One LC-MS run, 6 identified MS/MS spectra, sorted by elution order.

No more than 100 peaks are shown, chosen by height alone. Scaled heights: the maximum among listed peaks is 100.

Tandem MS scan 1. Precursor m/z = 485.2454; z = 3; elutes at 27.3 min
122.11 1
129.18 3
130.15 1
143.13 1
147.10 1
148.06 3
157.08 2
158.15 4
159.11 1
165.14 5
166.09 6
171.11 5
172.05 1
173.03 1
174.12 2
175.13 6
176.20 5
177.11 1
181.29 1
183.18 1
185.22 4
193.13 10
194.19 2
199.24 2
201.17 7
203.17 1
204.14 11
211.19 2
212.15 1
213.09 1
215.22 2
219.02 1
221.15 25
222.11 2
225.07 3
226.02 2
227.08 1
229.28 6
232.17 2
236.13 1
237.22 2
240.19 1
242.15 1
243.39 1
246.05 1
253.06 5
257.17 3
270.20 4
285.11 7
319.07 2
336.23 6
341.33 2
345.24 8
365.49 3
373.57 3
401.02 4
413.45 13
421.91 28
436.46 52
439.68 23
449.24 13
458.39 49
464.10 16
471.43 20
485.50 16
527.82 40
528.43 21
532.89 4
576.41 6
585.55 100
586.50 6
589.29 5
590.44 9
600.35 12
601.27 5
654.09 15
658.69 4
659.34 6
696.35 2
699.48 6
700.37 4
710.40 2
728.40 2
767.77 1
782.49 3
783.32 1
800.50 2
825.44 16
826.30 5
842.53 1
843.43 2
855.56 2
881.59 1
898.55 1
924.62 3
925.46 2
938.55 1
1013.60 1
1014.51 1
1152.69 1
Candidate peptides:
#1 M[Oxidation]HDIVPRDELGR	confident
Chemical formula: C60H100N20O20S
Calculated mass: 1452.7143 Da
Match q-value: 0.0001
Precursor neutral mass: 1452.714 Da
Order not fixed by the main ion series: P6-R7, D8-E9
Marked peaks: 157.08 [y1-H2O]; 158.15 [y1-NH3]; 175.13 [y1]; 215.22 [y2-NH3]; 232.17 [y2]; 285.11 [b2]; 345.24 [y3]; 421.91 [y7²⁺]; 436.46 [y11³⁺]; 471.43 [y8²⁺]; 527.82 [y9²⁺]; 585.55 [y10²⁺]; 589.29 [y5]; 654.09 [y11²⁺]; 825.44 [y7-NH3]; 826.30 [y7-NH3 iso1]

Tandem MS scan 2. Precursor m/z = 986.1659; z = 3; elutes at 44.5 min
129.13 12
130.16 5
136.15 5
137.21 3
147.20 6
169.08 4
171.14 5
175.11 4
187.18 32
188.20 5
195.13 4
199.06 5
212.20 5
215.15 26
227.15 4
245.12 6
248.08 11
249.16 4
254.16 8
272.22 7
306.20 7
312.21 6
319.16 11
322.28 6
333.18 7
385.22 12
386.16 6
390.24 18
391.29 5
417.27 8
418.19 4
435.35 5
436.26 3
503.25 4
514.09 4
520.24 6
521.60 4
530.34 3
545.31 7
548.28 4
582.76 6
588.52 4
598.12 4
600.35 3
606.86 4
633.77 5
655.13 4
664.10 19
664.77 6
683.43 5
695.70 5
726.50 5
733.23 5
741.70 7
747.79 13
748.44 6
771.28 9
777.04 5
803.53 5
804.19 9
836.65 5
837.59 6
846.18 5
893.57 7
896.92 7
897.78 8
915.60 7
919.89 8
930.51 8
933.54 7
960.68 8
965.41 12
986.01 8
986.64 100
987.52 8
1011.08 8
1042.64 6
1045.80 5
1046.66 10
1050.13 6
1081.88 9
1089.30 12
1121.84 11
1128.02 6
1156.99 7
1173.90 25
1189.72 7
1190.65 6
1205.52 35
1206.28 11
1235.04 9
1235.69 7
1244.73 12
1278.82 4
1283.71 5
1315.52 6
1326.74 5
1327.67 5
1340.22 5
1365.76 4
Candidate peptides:
#1 TIIGYPAPNKM[Oxidation]NTGGVHGSALGADEVAATK	confident
Chemical formula: C127H206N36O43S
Calculated mass: 2955.4760 Da
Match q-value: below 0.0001
Precursor neutral mass: 2955.476 Da
Order not fixed by the main ion series: T1-I2, I3-G4, P8-V16, G18-E25
Marked peaks: 129.13 [y1-H2O]; 136.15 [immonium Y]; 147.20 [y1]; 187.18 [a2]; 215.15 [b2]; 248.08 [y2]; 319.16 [y3]; 385.22 [b4]; 390.24 [y4]; 391.29 [y4 iso1]; 520.24 [a5]; 548.28 [b5]; 600.35 [y6-H2O]; 664.10 [y14²⁺]; 747.79 [y23³⁺]; 804.19 [y8 or y25³⁺]; 1156.99 [y24²⁺]; 1189.72 [y13]; 1190.65 [y13 iso1]; 1205.52 [y25²⁺]; 1235.04 [b25²⁺]; 1326.74 [y14]

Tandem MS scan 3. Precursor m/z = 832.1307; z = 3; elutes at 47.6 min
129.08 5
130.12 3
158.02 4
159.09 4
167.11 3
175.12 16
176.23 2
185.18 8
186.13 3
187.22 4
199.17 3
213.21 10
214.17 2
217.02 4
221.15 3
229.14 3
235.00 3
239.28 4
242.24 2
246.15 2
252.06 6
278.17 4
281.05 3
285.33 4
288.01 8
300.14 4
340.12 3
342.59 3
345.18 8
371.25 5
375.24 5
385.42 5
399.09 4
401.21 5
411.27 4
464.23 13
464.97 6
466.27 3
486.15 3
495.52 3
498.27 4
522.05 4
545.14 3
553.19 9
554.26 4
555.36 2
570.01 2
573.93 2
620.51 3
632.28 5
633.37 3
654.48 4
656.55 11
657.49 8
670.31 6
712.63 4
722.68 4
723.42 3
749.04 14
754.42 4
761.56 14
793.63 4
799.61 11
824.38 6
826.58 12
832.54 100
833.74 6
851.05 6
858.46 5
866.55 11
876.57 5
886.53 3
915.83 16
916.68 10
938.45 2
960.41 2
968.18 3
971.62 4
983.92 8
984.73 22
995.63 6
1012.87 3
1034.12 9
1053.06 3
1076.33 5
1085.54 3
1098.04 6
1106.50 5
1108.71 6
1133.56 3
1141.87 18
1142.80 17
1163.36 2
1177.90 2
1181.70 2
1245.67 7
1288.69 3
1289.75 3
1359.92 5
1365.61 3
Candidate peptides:
#1 VLSEVHEQKRPGYLLIATDVAR	confident
Chemical formula: C111H184N32O33
Calculated mass: 2493.3704 Da
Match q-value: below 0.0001
Precursor neutral mass: 2493.370 Da
Order not fixed by the main ion series: V1-L2, E4-V5, Q8-R10, P11-Y13, A17-D19
Marked peaks: 175.12 [y1]; 185.18 [a2]; 213.21 [b2]; 229.14 [y2-NH3]; 246.15 [y2]; 300.14 [b3]; 345.18 [y3]; 411.27 [b4-H2O]; 632.28 [y6]; 656.55 [y17³⁺]; 761.56 [y20³⁺]; 851.05 [y15²⁺]; 858.46 [y8]; 866.55 [b15-H2O²⁺]; 915.83 [y16²⁺]; 971.62 [y9]; 983.92 [y17²⁺]; 1098.04 [y19²⁺]; 1141.87 [y20²⁺]; 1288.69 [y12]; 1289.75 [y12 iso1]

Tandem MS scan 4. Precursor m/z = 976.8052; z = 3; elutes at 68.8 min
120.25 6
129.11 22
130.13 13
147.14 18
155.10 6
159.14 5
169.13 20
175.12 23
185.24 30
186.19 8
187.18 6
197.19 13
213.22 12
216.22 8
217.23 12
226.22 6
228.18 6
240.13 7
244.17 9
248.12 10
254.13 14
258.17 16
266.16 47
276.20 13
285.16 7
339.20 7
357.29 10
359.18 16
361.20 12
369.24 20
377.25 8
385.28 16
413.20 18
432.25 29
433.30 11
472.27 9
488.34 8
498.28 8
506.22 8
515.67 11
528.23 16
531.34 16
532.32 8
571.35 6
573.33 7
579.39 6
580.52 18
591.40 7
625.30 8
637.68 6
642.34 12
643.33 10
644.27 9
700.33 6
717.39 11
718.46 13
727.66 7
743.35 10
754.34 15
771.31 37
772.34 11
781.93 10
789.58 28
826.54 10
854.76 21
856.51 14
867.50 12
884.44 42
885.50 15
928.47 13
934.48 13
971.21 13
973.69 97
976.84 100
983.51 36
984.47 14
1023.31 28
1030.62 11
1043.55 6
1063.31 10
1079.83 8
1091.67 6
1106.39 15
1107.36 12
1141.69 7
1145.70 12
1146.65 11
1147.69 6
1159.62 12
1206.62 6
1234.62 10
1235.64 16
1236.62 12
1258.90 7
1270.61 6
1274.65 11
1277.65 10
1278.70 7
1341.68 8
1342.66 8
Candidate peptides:
#1 AGHFDNEIVPVGDFGVDEGPRETTLEK	confident
Chemical formula: C128H194N34O45
Calculated mass: 2927.3937 Da
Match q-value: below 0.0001
Precursor neutral mass: 2927.394 Da
Order not fixed by the main ion series: A1-G2, P10-D13, F14-V16, G19-E22
Marked peaks: 120.25 [immonium F]; 129.11 [b2]; 147.14 [y1]; 248.12 [b3-H2O]; 258.17 [y2-H2O]; 266.16 [b3]; 276.20 [y2]; 413.20 [b4]; 472.27 [y4-H2O]; 528.23 [b5]; 573.33 [y5-H2O]; 580.52 [y10²⁺]; 591.40 [y5]; 625.30 [b6-NH3]; 642.34 [b6]; 743.35 [a7]; 754.34 [b7-NH3]; 771.31 [b7]; 772.34 [b7 iso1]; 789.58 [y14²⁺]; 884.44 [b8]; 934.48 [y25³⁺]; 973.69 [y18²⁺ or y8]; 983.51 [b9]; 984.47 [b9 iso1]; 1023.31 [y19²⁺]; 1030.62 [y9]; 1079.83 [y20²⁺]; 1141.69 [y10-H2O]; 1159.62 [y10]; 1258.90 [y23²⁺]; 1270.61 [b24²⁺]; 1274.65 [y11]

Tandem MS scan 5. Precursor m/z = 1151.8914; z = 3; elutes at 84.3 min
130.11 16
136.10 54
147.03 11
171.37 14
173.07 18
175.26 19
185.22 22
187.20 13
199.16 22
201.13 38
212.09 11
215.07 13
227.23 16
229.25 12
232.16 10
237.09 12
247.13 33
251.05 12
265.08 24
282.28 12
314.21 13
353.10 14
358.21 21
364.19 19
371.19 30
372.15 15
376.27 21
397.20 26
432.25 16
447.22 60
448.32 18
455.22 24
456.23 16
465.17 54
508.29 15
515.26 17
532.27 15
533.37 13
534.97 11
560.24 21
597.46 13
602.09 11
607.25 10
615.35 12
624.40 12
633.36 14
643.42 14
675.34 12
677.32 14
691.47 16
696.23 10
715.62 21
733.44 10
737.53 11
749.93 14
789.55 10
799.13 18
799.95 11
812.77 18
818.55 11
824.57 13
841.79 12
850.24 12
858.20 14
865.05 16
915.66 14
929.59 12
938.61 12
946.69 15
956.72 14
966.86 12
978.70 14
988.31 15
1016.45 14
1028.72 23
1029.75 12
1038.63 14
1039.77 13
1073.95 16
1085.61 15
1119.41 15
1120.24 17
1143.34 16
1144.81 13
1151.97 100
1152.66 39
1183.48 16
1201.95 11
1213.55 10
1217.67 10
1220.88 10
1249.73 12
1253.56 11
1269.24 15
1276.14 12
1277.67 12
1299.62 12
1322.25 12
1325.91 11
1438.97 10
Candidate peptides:
#1 AEYTLPELDYDYAALEPHISGQINEIHHSK	probable
Chemical formula: C155H229N39O51
Calculated mass: 3452.6525 Da
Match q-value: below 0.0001
Precursor neutral mass: 3452.652 Da
Order not fixed by the main ion series: A1-E2, D9-D11, Y12-L15, P17-I19, S20-I26, H28-S29
Marked peaks: 130.11 [y1-NH3]; 136.10 [immonium Y]; 147.03 [y1]; 173.07 [a2]; 201.13 [b2]; 364.19 [b3]; 371.19 [y3]; 447.22 [b4-H2O]; 448.32 [b4-H2O iso1]; 465.17 [b4]; 508.29 [y4]; 560.24 [b5-H2O]; 675.34 [b6]; 715.62 [y19³⁺]; 799.13 [y14²⁺]; 865.05 [b15²⁺]; 929.59 [b16²⁺]; 1028.72 [b27³⁺]; 1249.73 [y11]; 1269.24 [y22²⁺]; 1325.91 [y23²⁺]; 1438.97 [y25²⁺]

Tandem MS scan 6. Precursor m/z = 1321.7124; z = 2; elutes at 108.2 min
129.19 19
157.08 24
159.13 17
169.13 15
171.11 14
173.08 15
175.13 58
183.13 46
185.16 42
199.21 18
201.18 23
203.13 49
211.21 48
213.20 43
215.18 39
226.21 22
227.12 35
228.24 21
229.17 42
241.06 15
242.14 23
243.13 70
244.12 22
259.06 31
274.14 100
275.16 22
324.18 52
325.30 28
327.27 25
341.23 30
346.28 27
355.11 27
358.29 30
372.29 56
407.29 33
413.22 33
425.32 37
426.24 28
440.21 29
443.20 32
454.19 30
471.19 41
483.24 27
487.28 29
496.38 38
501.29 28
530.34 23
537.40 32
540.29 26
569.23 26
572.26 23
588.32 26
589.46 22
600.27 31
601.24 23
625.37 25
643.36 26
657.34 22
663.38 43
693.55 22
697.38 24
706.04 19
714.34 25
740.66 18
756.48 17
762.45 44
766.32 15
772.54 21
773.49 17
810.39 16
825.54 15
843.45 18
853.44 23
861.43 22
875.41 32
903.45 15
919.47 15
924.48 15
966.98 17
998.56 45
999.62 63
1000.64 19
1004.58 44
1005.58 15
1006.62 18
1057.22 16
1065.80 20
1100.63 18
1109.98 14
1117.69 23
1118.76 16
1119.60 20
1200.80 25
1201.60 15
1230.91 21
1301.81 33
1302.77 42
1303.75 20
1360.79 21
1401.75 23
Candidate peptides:
#1 LEEVEPLLTAFVTTTPELALEQAK	probable
Chemical formula: C120H196N26O40
Calculated mass: 2641.4102 Da
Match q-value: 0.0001
Precursor neutral mass: 2641.410 Da
Order not fixed by the main ion series: L1-E2, L8-V12, P16-E17, L18-A19, L20-E21, Q22-K24
Marked peaks: 129.19 [y1-H2O]; 201.18 [y2-NH3]; 215.18 [a2]; 243.13 [b2]; 346.28 [y3]; 372.29 [b3]; 471.19 [b4]; 572.26 [a5]; 588.32 [y5]; 600.27 [b5]; 697.38 [b6]; 772.54 [y7]; 810.39 [b7]; 998.56 [y9]; 1006.62 [b9-H2O]; 1200.80 [y11 or y22²⁺]; 1301.81 [y12]

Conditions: The sample is from Mycolicibacterium smegmatis. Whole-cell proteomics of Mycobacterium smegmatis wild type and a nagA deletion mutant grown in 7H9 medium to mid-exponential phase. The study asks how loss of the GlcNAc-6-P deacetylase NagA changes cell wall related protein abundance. Experimental condition: material: whole cells; medium: Middlebrook 7H9; time: mid-exponential phase (OD600 0.8); genotype: wild type. Proteolysis was carried out with trypsin. What were the spectra measured on? Orbitrap Fusion. Fragments were measured at unit resolution, so match them within 0.5 m/z.